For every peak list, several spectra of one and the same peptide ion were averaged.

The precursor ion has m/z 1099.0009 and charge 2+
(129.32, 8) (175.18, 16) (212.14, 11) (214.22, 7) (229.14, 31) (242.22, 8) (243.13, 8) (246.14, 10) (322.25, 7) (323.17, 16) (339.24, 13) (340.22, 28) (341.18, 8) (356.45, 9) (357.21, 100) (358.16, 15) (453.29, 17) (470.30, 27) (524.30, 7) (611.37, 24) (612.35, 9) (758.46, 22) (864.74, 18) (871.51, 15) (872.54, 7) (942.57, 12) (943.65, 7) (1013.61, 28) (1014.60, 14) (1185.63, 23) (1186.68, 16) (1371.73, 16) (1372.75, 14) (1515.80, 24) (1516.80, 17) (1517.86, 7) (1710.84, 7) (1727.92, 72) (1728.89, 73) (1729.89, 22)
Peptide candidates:
1. NNQLPDGSWGDAALFSAYDR	0.99
PTMs: none
Share of listed intensity explained: 86%
Protein match: Ent-copalyl diphosphate synthase 2, chloroplastic (CPPS2, A0A1D6K6U5)
Residues: 139-158
Order not shown by the fragments: P5-D6, G7-S8, G10-D11, A17-D19
Annotated peaks:
(129.32, 8)(?) (175.18, 16)(y1) (212.14, 11)(b2-NH3) (214.22, 7)(?) (229.14, 31)(b2) (242.22, 8)(?) (243.13, 8)(?) (246.14, 10)(?) (322.25, 7)(?) (323.17, 16)(?) (339.24, 13)(b3-H2O) (340.22, 28)(b3-NH3) (341.18, 8)(?) (356.45, 9)(?) (357.21, 100)(b3) (358.16, 15)(b3 M+1) (453.29, 17)(y3 or b4-NH3) (470.30, 27)(b4) (524.30, 7)(y4) (611.37, 24)(y5) (612.35, 9)(y5 M+1) (758.46, 22)(y6) (864.74, 18)(y16(2+)) (871.51, 15)(y7) (872.54, 7)(y7 M+1) (942.57, 12)(y8) (943.65, 7)(y8 M+1) (1013.61, 28)(y9) (1014.60, 14)(y9 M+1) (1185.63, 23)(y11) (1186.68, 16)(y11 M+1) (1371.73, 16)(y12) (1372.75, 14)(y12 M+1) (1515.80, 24)(y14) (1516.80, 17)(y14 M+1) (1517.86, 7)(?) (1710.84, 7)(y16-NH3) (1727.92, 72)(y16) (1728.89, 73)(y16 M+1) (1729.89, 22)(?)

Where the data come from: Taxon: Zea mays. The experiment used HCD for fragmentation. Low-resolution MS/MS; allow 0.5 m/z on fragment masses.